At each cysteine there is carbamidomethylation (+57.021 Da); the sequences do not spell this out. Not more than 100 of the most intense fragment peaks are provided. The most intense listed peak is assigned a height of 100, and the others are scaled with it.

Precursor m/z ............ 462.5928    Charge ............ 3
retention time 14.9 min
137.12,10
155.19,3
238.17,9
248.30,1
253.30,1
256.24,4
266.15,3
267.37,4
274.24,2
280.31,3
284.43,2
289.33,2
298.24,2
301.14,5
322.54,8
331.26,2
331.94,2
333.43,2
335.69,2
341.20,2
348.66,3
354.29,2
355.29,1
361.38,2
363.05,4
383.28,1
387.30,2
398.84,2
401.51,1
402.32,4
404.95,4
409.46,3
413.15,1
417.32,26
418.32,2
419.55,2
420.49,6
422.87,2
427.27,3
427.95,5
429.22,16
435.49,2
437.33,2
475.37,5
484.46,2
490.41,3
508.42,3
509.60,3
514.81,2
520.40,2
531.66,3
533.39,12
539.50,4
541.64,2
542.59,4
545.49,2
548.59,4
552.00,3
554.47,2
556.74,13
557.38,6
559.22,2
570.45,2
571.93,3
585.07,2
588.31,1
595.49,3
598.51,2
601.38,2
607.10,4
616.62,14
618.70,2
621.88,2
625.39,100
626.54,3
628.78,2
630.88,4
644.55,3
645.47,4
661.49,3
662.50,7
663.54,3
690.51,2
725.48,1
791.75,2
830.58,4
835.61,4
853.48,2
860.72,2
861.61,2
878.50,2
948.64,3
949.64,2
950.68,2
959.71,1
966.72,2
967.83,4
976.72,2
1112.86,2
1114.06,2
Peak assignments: 137.12 y1-H2O, 155.19 y1, 256.24 b2-H2O, 298.24 b5²⁺, 331.94 y5²⁺, 402.32 y3-H2O, 417.32 y10³⁺, 420.49 y3, 427.27 b7²⁺, 437.33 b3, 508.42 b4, 533.39 y4, 552.00 b9²⁺, 556.74 y9²⁺, 595.49 b5, 616.62 b10²⁺ or y10-H2O²⁺, 625.39 y10²⁺, 662.50 y5, 663.54 y5 13C
What it could be:
- K(+8)HYASEEIK(+8)EK(+8)	very strong
PTMs: a heavy SILAC label on K1, a heavy SILAC label on K9 and a heavy SILAC label on K11
Elemental formula: C42[13C]18H96N10[15N]6O20
Theoretical neutral mass: 1384.7413 Da
Error: +11.0 ppm
Matched intensity: 49%
Backbone bonds with an ion: 10 of 10
Protein: Spectrin beta chain, non-erythrocytic 1 (Sptbn1, Q62261)
Precursor neutral mass: 1384.757 Da
Residues whose order the peaks leave open: none

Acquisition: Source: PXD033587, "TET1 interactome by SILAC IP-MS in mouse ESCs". The sample under study is from Mus musculus. FLAG immunoprecipitation, SDS elution, SDS-PAGE with 5-7 gel slices per lane, trypsin digestion; nano reverse-phase C18 LC, LTQ-Orbitrap Velos with CID; SILAC light versus heavy (Lys6 or Lys8/Arg10) label swap. Digestion of the proteins employed trypsin. Setup: LTQ Orbitrap Velos, CID. Fragments were measured at unit resolution, so match them within 0.5 m/z.